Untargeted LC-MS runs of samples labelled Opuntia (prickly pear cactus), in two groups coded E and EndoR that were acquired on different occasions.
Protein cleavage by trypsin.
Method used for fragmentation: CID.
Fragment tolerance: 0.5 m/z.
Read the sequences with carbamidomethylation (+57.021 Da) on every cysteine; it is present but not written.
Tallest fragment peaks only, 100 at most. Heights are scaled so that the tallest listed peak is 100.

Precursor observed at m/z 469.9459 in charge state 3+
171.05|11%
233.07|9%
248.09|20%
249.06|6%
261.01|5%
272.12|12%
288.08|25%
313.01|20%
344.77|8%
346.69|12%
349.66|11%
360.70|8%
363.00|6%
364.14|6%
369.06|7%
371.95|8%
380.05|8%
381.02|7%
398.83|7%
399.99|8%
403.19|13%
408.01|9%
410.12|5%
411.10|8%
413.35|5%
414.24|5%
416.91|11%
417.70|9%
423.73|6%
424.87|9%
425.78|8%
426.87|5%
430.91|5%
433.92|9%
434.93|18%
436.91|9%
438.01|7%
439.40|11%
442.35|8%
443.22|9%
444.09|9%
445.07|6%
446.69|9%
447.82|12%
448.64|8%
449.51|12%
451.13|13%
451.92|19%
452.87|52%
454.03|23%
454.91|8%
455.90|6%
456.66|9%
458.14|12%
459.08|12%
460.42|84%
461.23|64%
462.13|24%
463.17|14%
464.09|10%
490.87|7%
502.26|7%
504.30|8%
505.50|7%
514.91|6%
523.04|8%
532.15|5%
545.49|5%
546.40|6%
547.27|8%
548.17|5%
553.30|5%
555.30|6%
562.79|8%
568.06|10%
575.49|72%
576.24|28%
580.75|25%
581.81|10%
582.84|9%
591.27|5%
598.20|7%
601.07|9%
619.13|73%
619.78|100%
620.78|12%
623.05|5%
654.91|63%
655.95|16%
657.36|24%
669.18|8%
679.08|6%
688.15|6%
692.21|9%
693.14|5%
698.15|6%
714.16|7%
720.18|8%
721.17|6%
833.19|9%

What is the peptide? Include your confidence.
VALEHGLILVDTK
Conf.: 0.99

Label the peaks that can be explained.
619.78  y11++
575.49  y5
654.91  y12++
580.75  b11++
248.09  y2
171.05  b2
562.79  y10++
360.70  b7++
344.77  y6++
363.00  y3